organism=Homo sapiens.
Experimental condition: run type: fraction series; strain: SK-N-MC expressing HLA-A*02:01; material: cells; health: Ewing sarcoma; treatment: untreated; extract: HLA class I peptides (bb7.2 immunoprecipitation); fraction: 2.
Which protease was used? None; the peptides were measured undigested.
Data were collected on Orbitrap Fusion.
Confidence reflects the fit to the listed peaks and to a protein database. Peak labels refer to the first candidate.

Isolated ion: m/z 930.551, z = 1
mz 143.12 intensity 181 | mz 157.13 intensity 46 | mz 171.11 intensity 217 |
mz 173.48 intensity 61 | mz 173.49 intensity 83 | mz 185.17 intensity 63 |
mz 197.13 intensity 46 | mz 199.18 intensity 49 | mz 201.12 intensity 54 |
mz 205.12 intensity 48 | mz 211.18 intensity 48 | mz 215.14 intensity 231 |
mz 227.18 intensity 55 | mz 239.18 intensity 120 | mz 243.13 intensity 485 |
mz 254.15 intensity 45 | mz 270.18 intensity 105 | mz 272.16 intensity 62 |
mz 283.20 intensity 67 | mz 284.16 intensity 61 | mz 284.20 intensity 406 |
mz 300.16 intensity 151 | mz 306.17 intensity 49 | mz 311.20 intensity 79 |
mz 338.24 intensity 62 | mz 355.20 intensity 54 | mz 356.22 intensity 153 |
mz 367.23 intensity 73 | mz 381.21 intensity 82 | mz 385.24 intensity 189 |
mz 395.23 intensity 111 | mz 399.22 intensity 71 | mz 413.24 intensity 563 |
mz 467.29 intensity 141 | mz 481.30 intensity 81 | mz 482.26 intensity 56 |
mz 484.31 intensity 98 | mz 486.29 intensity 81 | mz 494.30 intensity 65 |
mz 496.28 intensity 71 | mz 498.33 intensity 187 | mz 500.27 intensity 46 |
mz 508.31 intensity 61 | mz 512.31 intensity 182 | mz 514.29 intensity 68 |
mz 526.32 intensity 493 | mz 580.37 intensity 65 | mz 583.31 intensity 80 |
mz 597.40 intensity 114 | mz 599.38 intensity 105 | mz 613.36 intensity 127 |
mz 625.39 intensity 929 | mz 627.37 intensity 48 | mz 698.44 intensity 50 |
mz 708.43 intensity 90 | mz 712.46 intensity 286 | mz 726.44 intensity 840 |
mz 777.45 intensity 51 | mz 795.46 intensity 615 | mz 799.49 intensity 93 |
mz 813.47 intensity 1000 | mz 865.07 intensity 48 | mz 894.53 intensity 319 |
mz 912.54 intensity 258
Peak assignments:
143.12 → a(2)
171.11 → b(2)
199.18 → internal LL-28
201.12 → internal VT
205.12 → y(2)
215.14 → internal LE-28
227.18 → internal LL
243.13 → internal LE
284.20 → b(3)
306.17 → y(3)
356.22 → internal LLE
385.24 → a(4)
395.23 → b(4)-18
413.24 → b(4)
498.33 → a(5)
508.31 → b(5)-18
526.32 → b(5)
597.40 → a(6)
625.39 → b(6)
698.44 → a(7)
708.43 → b(7)-18
726.44 → b(7)
795.46 → b(8)-18
813.47 → b(8)
912.54 → parent-18
Suggested sequence: GLLEIVTSV, 99%
PTMs: none | Matched intensity: 68% | Backbone bonds with an ion: 7 of 8 | Organism: Homo sapiens